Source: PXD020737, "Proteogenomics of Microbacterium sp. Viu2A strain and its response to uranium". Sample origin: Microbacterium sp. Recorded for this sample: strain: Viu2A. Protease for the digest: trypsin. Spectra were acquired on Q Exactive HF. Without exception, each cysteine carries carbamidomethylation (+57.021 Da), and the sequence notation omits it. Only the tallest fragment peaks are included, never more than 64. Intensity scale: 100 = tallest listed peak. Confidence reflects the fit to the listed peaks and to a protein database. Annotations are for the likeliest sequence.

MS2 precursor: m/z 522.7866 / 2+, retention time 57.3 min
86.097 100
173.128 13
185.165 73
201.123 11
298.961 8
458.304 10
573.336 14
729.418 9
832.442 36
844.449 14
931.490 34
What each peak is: 458.304 (y4), 573.336 (y5), 729.418 (y7), 844.449 (y8), 931.490 (y9), 201.123 (b2), 173.128 (a2), 86.097 (L/I immonium)
Match: LSDGVDVLAR
Chance of being right: 99%
Also possible: nothing close
Modified residues: none
Formula: C44H77N13O16
Mass error: -2.4 ppm
Bond coverage: 5 of 9
Neutral mass: 1043.559 Da